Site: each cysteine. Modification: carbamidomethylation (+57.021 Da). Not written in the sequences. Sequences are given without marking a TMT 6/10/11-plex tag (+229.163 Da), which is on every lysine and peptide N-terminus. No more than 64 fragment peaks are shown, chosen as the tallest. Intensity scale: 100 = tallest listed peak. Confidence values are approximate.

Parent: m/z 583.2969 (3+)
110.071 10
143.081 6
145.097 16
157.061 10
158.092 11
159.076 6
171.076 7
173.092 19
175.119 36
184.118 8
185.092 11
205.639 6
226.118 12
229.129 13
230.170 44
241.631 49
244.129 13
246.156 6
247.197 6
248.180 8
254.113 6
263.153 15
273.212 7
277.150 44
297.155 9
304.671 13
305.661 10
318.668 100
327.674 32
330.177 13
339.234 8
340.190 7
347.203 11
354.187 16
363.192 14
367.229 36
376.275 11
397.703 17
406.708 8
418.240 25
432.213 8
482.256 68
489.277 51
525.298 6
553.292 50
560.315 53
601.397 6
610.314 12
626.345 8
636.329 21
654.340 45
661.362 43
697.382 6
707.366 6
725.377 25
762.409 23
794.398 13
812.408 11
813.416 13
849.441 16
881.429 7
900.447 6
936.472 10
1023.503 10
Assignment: HDATASSSTTAAATAR - 0.99
Modifications: only the fixed ones | Chemical formula: C67[13C]4H119N22[15N]O28 | Error: -0.6 ppm | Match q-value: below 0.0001 | Protein match: Protein bassoon (Bsn, O88737) | Location: 2653-2668 | Taxon: Mus musculus | Neutral mass: 1746.869 Da | Residues the ladder does not order: none
Peak labels: imm. H at 110.071, int AA at 143.081, int AT-CO at 145.097, y_1-NH3 at 158.092, int AS at 159.076, int AT at 173.092, y_1 at 175.119, b_1 2+ at 184.118, int ATA-H2O at 226.118, y_2-NH3 at 229.129, tag ion at 230.170, b_2 2+ at 241.631, int ATA at 244.129, y_2 at 246.156, b_3 2+ at 277.150, b_4-H2O 2+ at 318.668, b_4 2+ at 327.674, y_3-NH3 at 330.177, a_1 at 339.234, y_3 at 347.203, b_5-H2O 2+ at 354.187, b_5 2+ at 363.192, b_1 at 367.229, b_6-H2O 2+ at 397.703, b_6 2+ at 406.708, y_4 at 418.240, b_2 at 482.256, y_5 at 489.277, a_3 at 525.298, b_3 at 553.292, y_6 at 560.315, a_4 at 626.345, b_4-H2O at 636.329, b_4 at 654.340, y_7 at 661.362, a_5 at 697.382, b_5-H2O at 707.366, b_5 at 725.377, y_8 at 762.409, b_6-H2O at 794.398, b_6 at 812.408, y_9 at 849.441, b_7-H2O at 881.429, y_10 at 936.472, y_11 at 1023.503

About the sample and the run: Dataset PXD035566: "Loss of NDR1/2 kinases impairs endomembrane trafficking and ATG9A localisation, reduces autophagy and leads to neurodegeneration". Sample organism: Mus musculus. The sample: strain: C57BL/6J background; material: hippocampus; time: postnatal day 20; extract: total proteome (phospho-enrichment flow-through), high-pH reversed-phase fraction; tmt mix: 5 control and 5 Ndr1/2 double knockout hippocampi; fraction: high-pH fraction 4. Digestion of the proteins employed trypsin. The measurements used Orbitrap Eclipse as the mass spectrometer and HCD for fragmentation.